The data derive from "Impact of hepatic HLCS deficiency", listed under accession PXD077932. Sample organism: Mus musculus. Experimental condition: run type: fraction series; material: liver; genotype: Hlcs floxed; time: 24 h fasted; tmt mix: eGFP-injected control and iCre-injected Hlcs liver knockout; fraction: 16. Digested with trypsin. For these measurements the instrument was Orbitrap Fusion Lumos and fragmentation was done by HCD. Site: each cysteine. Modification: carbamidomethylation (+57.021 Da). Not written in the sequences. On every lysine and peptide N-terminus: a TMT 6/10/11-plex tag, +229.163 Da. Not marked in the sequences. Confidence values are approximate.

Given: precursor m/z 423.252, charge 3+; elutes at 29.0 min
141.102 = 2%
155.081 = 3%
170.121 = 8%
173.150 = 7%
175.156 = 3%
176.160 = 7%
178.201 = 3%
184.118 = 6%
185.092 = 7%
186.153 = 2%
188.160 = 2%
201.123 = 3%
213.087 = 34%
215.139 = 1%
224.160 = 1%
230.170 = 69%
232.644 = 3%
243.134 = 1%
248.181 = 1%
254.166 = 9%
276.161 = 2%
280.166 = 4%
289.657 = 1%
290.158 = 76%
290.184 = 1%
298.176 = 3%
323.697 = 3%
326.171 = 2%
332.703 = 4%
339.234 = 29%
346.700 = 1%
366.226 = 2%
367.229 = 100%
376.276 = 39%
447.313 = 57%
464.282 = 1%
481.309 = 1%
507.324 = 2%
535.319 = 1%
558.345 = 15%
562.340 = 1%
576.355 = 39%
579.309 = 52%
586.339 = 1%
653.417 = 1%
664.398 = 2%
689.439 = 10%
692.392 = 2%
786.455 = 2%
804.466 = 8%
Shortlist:
* HPDIEAK, very high, 99%
PTMs: only the fixed ones
Chemical formula: C51[13C]8H96N12[15N]2O16
Calculated monoisotopic mass: 1266.7338 Da
Matched intensity: 88%
Protein: Cytochrome P450 2A5 (Cyp2a5, P20852)
Location: 320-326
Precursor neutral mass: 1266.734 Da
Residues the ladder does not order: none
Interpreted peaks: 367.229 (b_1), 290.158 (b_3++), 230.170 (whole tag), 447.313 (y_2), 579.309 (b_3), 576.355 (y_3), 376.276 (y_1), 213.087 (int. PD), 339.234 (a_1), 558.345 (y_3-H2O), 689.439 (y_4), 804.466 (y_5), 185.092 (int. PD-CO), 184.118 (b_1++), 280.166 (y_3-NH3++), 232.644 (b_2++), 326.171 (int. PDI), 692.392 (b_4), 786.455 (y_5-H2O), 664.398 (a_4), 346.700 (b_4++), 224.160 (y_2++), 215.139 (int. IE-CO), 464.282 (b_2), 243.134 (int. IE)